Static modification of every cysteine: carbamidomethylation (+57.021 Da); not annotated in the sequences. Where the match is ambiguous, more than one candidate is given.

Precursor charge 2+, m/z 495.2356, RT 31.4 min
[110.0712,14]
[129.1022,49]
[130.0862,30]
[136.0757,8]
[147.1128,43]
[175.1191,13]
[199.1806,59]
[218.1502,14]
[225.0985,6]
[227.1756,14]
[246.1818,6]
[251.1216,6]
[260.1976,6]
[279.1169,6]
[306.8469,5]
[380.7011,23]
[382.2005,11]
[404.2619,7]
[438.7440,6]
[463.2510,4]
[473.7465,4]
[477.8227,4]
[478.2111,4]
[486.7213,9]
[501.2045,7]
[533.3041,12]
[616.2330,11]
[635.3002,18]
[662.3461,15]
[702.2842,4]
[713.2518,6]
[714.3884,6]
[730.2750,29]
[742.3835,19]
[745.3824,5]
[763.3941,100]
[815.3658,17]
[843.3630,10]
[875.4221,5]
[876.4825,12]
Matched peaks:
129.1022 y1-H2O
130.0862 y1-NH3
147.1128 y1
260.1976 y2
380.7011 y6 2+
486.7213 precursor-NH3 2+
501.2045 b4
616.2330 b5
702.2842 a6
713.2518 b6-NH3
730.2750 b6
742.3835 y6-H2O
815.3658 a7
843.3630 b7
875.4221 y7
Shortlist:
#1 NDDRDNLK (99%)
Formula: C38H64N14O17 | Calculated mass: 988.4574 Da | Precursor error: -0.7 ppm | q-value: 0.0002 | Source protein: Indole-3-glycerol phosphate synthase (trpC, A0A857DIX1) | Observed mass: 988.457 Da

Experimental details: Taxonomy: Dehalobacter restrictus. Protein digestion was performed with trypsin. Tandem mass spectra were obtained on Orbitrap Exploris 480 by means of HCD fragmentation.